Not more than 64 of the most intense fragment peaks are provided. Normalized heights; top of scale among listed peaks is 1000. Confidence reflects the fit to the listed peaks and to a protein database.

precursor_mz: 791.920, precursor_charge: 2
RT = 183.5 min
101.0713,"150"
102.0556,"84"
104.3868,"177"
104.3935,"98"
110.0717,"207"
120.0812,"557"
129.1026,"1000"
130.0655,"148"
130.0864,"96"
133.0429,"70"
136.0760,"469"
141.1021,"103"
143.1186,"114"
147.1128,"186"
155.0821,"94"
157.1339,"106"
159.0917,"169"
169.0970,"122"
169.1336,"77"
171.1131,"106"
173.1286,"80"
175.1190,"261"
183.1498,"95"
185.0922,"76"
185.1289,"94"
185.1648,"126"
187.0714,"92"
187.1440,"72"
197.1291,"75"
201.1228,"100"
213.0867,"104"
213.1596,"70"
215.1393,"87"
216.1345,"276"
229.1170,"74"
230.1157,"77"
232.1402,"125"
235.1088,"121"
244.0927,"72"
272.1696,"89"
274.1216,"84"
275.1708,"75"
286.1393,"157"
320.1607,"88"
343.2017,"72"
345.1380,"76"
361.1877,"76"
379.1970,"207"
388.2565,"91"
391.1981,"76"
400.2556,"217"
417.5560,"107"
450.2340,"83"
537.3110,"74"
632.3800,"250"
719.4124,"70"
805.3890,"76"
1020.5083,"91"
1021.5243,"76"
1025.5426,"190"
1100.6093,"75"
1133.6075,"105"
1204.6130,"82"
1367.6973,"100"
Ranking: {"SKYAIDWSPFLGAK": "very strong, 99%"}
Molecular formula: C76H111N17O20 | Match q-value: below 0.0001 | From protein: oxoglutarate dehydrogenase (succinyl-transferring) (sucA, A0ABR4RIU2) | Residues: 537-550 | Precursor neutral mass: 1581.825 Da | Order taken from the database: S1-K2, D6-W7, P9-F10, G12-A13
Peak assignments:
- 147.1128: y1
- 275.1708: y3
- 388.2565: y4
- 632.3800: y6
- 719.4124: y7
- 1020.5083: y9
- 1133.6075: y10
- 1367.6973: y12
- 216.1345: b2
- 379.1970: b3
- 450.2340: b4
- 129.1026: y1-H2O
- 130.0864: y1-NH3
- 201.1228: y2-NH3
- 361.1877: b3-H2O
- 120.0812: immonium F
- 136.0760: immonium Y
- 159.0917: immonium W

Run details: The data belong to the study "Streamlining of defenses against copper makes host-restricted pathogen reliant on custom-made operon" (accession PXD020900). Species of origin: Bordetella bronchiseptica. The sample: material: cells; medium: Stainer-Scholte medium. The digestion used trypsin. The mass spectrometer was Q Exactive.